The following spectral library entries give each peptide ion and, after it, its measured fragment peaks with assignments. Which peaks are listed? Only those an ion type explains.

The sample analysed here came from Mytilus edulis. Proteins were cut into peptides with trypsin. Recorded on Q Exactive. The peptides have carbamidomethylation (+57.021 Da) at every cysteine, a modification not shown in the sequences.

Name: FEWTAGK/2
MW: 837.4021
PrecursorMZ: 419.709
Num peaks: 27
74.0604 1 immonium T
84.0446 4 immonium E-H2O
84.0811 6 immonium K-NH3
102.0550 7 immonium E
120.0807 100 immonium F
129.1020 8 y1-H2O+
130.0858 3 y1-NH3+
145.0970 1 int(TA-CO)
147.1125 6 y1+
159.0913 12 immonium W
173.0921 1 int(TA)
186.1232 3 y2-H2O+
204.1339 13 y2+
249.1228 28 a2+
270.1233 3 int(WT-H2O)
273.1393 2 y5-NH3++
275.1707 19 y3+
277.1177 6 b2+
288.1331 3 int(WT)
358.2080 1 y4-H2O+
376.2183 15 y4+
399.1642 2 int(EWT-H2O)
417.1773 1 int(EWT)
544.2876 2 y5-H2O+
562.2971 15 y5+
673.3284 3 y6-H2O+
691.3384 5 y6+
Probability correct: 99%

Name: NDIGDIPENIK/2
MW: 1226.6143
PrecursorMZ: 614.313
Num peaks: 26
86.0964 73 immonium L/I
87.0553 14 a1+
88.0393 12 immonium D
102.0547 14 immonium E
129.1017 21 y1-H2O+
130.0857 6 y1-NH3+
147.1122 11 y1+
202.0814 36 a2+
212.0664 6 b2-H2O+
213.0499 7 b2-NH3+
227.1014 10 int(PE)
230.0761 82 b2+
244.0914 7 int(EN)
286.1381 12 int(DIG)
326.1330 6 b3-NH3+
341.1440 31 int(PEN)
343.1595 29 b3+
357.2115 8 y6++
374.2376 15 y3+
454.2281 19 int(IPEN)
583.3065 10 y5-NH3+
600.3326 100 y5+
713.4161 26 y6+
828.4429 8 y7+
885.4634 63 y8+
998.5483 13 y9+
Probability correct: 99%

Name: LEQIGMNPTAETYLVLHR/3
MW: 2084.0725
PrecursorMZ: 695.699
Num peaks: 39
161.0737 8 int(GM-CO)
171.1122 17 int(IG)
175.1186 34 y1+
181.0968 9 int(PT-H2O)
189.0688 9 int(GM)
199.1073 10 int(PT)
212.1025 5 int(NP)
214.1548 20 int(QI-CO)
215.1389 48 a2+
225.1223 5 b2-H2O+
240.0971 18 int(EQ-H2O)
242.1492 10 int(QI)
243.1337 43 b2+
246.0901 9 int(MN)
258.1080 12 int(EQ)
299.1709 8 int(QIG)
303.1093 13 int(GMN)
312.1781 24 y2+
371.1925 56 b3+
399.1854 19 int(PTAE)
416.1958 5 int(IGMN)
425.2611 52 y3+
524.3300 45 y4+
637.4155 49 y5+
641.3458 10 y11-H2O++
650.3566 37 y11++
800.4782 51 y6+
901.5231 75 y7+
913.4724 15 y16-NH3++
1012.5461 12 y8-H2O+
1030.5623 69 y8+
1083.5873 10 y9-H2O+
1101.6001 83 y9+
1202.6548 33 y10+
1281.6853 9 y11-H2O+
1282.6893 15 y11-NH3+
1299.7023 100 y11+
1413.7507 14 y12+
1601.8041 12 y14+
Probability correct: 99%

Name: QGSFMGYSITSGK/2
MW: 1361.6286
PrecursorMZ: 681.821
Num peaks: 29
101.0708 14 a1+
120.0806 100 immonium F
129.1020 61 y1-H2O+
130.0861 18 y1-NH3+
136.0754 56 immonium Y
147.1123 29 y1+
168.0766 17 b2-H2O+
169.0603 12 b2-NH3+
173.1282 18 int(SI-CO)
183.1124 9 int(SI-H2O)
186.0865 20 b2+
201.1236 21 int(SI)
204.1339 31 y2+
215.1379 10 int(IT)
255.1079 14 b3-H2O+
256.0921 11 b3-NH3+
273.1175 12 b3+
291.1658 34 y3+
392.2141 48 y4+
402.1760 11 b4-H2O+
403.1581 26 b4-NH3+
505.2986 15 y5+
592.3297 34 y6+
672.8160 35 precursor-H2O++
755.3891 16 y7+
812.4142 73 y8+
943.4505 35 y9+
1090.5151 11 y10+
1177.5388 13 y11+
Probability correct: 99%